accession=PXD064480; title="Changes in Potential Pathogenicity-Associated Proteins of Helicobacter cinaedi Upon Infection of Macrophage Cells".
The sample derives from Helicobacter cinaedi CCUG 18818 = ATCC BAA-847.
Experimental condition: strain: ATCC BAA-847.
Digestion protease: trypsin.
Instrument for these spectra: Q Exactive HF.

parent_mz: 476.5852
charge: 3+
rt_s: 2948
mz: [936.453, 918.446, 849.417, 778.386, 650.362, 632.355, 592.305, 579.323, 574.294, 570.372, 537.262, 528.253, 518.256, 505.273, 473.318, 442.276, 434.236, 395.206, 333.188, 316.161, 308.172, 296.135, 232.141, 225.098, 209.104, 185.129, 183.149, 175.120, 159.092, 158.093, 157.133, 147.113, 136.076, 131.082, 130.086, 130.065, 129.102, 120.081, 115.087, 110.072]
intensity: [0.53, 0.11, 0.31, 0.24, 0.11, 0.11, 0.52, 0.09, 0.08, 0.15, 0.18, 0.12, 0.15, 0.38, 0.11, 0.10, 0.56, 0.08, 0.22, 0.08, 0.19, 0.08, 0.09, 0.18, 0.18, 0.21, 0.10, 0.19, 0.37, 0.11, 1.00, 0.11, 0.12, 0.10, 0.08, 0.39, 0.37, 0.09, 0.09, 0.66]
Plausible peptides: {"AIVAHSAWSATTGR": "99%"}
Molecular formula: C62H98N20O19 | Calculated monoisotopic mass: 1426.7317 Da | Cleavages seen: 11 of 13 | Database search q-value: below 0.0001 | Taxon: Helicobacter cinaedi
Explained peaks: 175.120 [y1] | 232.141 [y2] | 333.188 [y3] | 434.236 [y4] | 505.273 [y5] | 592.305 [y6] | 778.386 [y7] | 849.417 [y8] | 936.453 [y9] | 537.262 [y10^2+] | 185.129 [b2] | 579.323 [b6] | 650.362 [b7] | 158.093 [y1-17] | 316.161 [y3-17] | 574.294 [y6-18] | 918.446 [y9-18] | 528.253 [y10-18^2+] | 632.355 [b7-18] | 157.133 [a2] | 209.104 [AH internal] | 225.098 [HS internal] | 296.135 [AHS internal] | 308.172 [VAH internal] | 395.206 [VAHS internal] | 110.072 [H immonium] | 159.092 [W immonium]